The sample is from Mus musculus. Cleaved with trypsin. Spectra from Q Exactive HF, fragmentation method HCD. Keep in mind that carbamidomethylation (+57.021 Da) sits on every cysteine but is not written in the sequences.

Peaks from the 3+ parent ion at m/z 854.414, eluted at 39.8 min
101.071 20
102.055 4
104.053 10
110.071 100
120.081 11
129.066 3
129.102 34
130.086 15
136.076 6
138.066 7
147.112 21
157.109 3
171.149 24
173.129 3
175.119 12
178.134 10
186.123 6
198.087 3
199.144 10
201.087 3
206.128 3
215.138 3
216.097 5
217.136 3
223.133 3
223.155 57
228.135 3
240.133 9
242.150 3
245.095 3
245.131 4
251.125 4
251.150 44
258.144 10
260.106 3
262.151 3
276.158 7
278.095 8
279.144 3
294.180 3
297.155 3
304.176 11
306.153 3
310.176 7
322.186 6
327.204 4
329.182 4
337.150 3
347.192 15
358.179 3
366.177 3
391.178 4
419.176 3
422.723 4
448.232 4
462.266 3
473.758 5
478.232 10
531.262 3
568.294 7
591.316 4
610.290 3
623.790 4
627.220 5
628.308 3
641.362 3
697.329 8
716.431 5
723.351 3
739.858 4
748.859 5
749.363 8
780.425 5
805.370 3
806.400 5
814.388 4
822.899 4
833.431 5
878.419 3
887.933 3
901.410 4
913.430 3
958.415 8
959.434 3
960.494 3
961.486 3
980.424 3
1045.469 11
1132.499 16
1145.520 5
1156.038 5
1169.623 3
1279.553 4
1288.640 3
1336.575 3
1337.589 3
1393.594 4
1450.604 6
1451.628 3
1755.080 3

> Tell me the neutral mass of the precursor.
That works out to 2560.220 Da: (m/z − 1.00728) × 3.

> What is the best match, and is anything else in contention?
HLAAENRLTEMETMQSQLMAEK
Confidence in the match: firm

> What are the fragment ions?
- 101.071: imm(Q)
- 102.055: imm(E)
- 104.053: imm(M)
- 110.071: imm(H)
- 129.102: y1-H2O
- 130.086: y1-NH3
- 147.112: y1
- 198.087: QS-H2O internal
- 201.087: AE internal
- 215.138: LT internal
- 216.097: QS internal
- 217.136: LM-CO internal
- 223.155: a2
- 242.150: QL internal
- 245.131: LM internal
- 251.150: b2
- 258.144: y2-H2O
- 260.106: MQ internal
- 276.158: y2
- 304.176: b3-H2O
- 322.186: b3
- 329.182: y3-H2O
- 347.192: y3
- 478.232: y4
- 568.294: b10^2
- 591.316: y5
- 739.858: b13-H2O^2
- 748.859: b13^2
- 749.363: b13^2 iso1
- 805.370: b14-H2O^2
- 806.400: y7
- 814.388: b14^2
- 1156.038: y20^2
Likely interfering peptide: GSLGGGFSSGGFSGGSFSR [z=2] - y1 175.119, y2 262.151, y6 610.290, y7 697.329, y9 901.410, y11 1045.469, y12 1132.499